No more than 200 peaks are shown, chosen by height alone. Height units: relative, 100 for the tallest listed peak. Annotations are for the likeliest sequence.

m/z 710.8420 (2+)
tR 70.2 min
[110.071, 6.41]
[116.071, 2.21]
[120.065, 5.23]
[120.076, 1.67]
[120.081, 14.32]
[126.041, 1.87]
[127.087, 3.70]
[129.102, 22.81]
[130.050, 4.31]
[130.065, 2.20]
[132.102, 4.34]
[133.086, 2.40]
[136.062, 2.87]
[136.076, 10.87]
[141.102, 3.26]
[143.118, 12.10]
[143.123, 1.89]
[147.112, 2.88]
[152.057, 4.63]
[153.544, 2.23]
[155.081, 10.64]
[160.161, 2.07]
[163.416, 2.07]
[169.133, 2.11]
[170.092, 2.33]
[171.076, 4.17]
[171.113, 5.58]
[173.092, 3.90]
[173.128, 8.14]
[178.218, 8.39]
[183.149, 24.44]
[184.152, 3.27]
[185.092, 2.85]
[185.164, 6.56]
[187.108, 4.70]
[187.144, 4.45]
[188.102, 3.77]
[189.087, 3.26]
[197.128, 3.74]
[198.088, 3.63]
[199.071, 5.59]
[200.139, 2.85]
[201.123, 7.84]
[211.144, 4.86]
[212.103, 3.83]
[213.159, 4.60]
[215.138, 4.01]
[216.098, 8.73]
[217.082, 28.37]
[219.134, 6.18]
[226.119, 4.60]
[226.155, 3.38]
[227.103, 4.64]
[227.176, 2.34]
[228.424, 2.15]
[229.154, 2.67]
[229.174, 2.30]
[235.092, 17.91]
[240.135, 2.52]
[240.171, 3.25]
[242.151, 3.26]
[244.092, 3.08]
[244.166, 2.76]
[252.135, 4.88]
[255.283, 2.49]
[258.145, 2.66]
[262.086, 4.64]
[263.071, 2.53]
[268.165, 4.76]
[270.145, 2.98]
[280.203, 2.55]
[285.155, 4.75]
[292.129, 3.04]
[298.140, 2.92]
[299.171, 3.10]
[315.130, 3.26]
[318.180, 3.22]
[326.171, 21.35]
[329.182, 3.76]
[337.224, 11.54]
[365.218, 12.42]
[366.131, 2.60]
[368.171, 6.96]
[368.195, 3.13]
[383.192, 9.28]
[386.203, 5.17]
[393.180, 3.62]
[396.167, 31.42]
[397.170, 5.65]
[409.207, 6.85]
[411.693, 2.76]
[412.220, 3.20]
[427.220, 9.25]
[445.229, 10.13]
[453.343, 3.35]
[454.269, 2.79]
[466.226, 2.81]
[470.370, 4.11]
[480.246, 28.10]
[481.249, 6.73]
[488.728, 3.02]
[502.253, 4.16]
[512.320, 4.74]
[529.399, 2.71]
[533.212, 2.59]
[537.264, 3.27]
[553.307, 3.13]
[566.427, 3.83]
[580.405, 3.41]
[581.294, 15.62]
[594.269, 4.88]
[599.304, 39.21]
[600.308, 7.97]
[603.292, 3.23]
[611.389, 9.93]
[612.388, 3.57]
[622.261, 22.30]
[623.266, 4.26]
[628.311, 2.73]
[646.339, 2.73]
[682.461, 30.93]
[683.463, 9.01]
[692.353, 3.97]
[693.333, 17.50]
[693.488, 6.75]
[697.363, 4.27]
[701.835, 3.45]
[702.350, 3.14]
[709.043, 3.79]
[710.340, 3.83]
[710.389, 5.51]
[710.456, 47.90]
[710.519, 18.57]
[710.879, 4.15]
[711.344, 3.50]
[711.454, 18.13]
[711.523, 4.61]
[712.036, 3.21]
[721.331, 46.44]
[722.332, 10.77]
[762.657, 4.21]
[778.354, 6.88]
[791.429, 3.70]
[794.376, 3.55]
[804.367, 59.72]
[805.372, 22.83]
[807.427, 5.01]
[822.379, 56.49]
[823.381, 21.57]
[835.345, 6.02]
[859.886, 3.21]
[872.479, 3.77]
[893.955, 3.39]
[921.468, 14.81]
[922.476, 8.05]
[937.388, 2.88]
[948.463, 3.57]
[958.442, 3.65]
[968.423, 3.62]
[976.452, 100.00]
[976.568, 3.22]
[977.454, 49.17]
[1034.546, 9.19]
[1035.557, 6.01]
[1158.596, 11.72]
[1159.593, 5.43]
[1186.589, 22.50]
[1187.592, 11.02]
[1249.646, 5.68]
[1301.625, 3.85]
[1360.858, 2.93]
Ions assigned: y1 +T at 120.065 | y2 +D at 235.092 | y4 +PI at 445.229 | y5 +G at 502.253 | y6 +P at 599.304 | b3 +[Gln->pyro-Glu]-QFH at 396.167 | b5 +PE at 622.261 | b6 +V at 721.331 | b7 +T at 822.379 | b7++ at 411.693 | b9 +PG at 976.452 | b9++ at 488.728 | b11 +PI at 1186.589 | b12 +D at 1301.625 | y2-H2O at 217.082 | y4-H2O at 427.220 | y6-H2O at 581.294 | b7-H2O at 804.367 | b9-H2O at 958.442 | a3 at 368.171 | a5 at 594.269 | a6 at 693.333 | a9 at 948.463 | a11 at 1158.596 | precursor-H2O++ at 701.835 | internal PG-CO at 127.087 | internal PG at 155.081 | internal VT-CO at 173.128 | internal PI-CO at 183.149 | internal VT at 201.123 | internal PI at 211.144 | internal PE at 227.103 | internal PGP at 252.135 | internal GPI at 268.165 | internal PEV at 326.171 | internal GPID at 383.192 | internal PGPID at 480.246 | imm H at 110.071 | imm F at 120.081 | internal PI-CO isotope at 184.152 | b3 isotope at 397.170 | internal PGPID isotope at 481.249 | y6 isotope at 600.308 | b5 isotope at 623.266 | b6 isotope at 722.332 | b7-H2O isotope at 805.372 | b7 isotope at 823.381 | b9 isotope at 977.454 | a11 isotope at 1159.593 | b11 isotope at 1187.592
Peptide candidates:
1) [Gln->pyro-Glu]-QFHPEVTPGPIDT, 99%
Chemical formula: C65H93N15O21; Calculated mass: 1419.6670 Da; Error: +1.7 ppm; Matched intensity: 57%; Cleavages seen: 8 of 12; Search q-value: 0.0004; From protein: Carbamoyl-phosphate synthase [ammonia], mitochondrial (CPS1, P31327); Neutral mass: 1419.669 Da; Order not fixed by the main ion series: Q1-H3, P4-E5, P10-I11
Another precursor seems to contribute: AVNTLNEALEFAK, charge 2, m/z 710.38; its peaks: y1 at 147.112 | b2 at 171.113 | b3 at 285.155 | y3 at 365.218 | b4 at 386.203 | y7 at 807.427 | y8 at 921.468 | y9 at 1034.546 | y11 at 1249.646

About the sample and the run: The origin of the sample is Homo sapiens. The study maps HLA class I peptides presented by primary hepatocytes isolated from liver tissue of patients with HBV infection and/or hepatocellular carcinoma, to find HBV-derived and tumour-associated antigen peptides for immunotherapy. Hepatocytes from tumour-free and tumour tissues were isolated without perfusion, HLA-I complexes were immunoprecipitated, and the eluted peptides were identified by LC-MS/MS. Conditions of this sample: extract: HLA-I bound peptides (immunoprecipitation). Peptides analyzed as is, no protease digest. The instrument was Orbitrap Fusion Lumos, and the fragmentation method was HCD.